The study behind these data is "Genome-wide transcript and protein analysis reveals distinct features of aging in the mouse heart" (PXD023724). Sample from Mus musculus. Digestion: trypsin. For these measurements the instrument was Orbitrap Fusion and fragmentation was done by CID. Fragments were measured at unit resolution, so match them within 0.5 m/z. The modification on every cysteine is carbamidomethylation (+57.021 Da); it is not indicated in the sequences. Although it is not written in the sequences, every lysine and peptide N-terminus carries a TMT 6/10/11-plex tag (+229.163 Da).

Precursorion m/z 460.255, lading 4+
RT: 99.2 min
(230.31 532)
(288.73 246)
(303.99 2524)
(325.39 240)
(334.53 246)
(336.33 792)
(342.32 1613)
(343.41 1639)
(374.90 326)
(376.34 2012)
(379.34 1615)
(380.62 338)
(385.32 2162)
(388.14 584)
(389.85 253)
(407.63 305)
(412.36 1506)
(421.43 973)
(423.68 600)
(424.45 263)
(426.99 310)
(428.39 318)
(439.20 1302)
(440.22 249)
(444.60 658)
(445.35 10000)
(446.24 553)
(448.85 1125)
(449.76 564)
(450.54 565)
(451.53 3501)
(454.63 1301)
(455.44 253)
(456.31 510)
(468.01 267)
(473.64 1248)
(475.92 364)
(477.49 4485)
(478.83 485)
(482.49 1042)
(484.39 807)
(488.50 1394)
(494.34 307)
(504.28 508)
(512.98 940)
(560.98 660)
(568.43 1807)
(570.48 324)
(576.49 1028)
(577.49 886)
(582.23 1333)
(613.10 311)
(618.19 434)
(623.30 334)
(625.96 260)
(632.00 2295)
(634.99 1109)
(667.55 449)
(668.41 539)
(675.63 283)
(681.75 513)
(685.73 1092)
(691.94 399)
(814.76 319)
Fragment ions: 376.34 -> y(1)+; 477.49 -> y(2)+; 576.49 -> y(3)+; 675.63 -> y(4)+; 512.98 -> y(7)++; 634.99 -> y(9)++; 691.94 -> y(10)++; 343.41 -> b(1)+; 570.48 -> b(3)+; 484.39 -> b(6)++; 632.00 -> b(9)++; 568.43 -> y(8)-H2O++; 667.55 -> b(4)-H2O+
Rank 1: LLNDEDPVVVTK + a calcium ion in place of two protons (+37.947 Da) (site open), 0.90
From protein: Junction plakoglobin (Jup, Q02257)
Position in protein: 150-161
Species: Mus musculus
Observed mass: 1836.991 Da